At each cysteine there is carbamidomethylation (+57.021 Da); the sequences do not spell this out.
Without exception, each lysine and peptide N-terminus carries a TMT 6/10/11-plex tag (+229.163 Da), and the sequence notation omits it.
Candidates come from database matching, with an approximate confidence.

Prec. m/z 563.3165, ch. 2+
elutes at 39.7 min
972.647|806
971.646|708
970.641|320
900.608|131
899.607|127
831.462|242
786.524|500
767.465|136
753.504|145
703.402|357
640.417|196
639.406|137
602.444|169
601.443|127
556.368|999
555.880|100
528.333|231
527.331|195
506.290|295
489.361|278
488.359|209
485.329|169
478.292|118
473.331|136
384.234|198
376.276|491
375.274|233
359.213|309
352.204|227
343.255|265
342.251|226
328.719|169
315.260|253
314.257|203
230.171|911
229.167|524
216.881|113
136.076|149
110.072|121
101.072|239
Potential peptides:
1. VVGAM(ox)QLY (prob. 95%)
Modifications: oxidation on M5; Formula: C48[13C]4H85N10[15N]O14S; Precursor mass error: +7.3 ppm; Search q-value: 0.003; Protein: Clathrin heavy chain 1 (Cltc, P11442); Location: 177-184; Organism: Rattus norvegicus; Cleavage: one end was not made by the enzyme
Matched peaks: b(3) 485.329; b(4) 556.368; b(5) 703.402; b(6) 831.462; b(5)-CH4SO 639.406; b(6)-CH4SO 767.465; imm(Q) 101.072; imm(Y) 136.076; tag ion 230.171

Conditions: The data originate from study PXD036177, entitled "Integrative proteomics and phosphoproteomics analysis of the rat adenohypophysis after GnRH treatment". Source species: Rattus norvegicus. Experimental condition: material: adenohypophysis; multiplexed conditions: negative control and GnRH (gonadorelin) treated. Digest: trypsin. The spectra come from Q Exactive HF, and fragmentation was by HCD.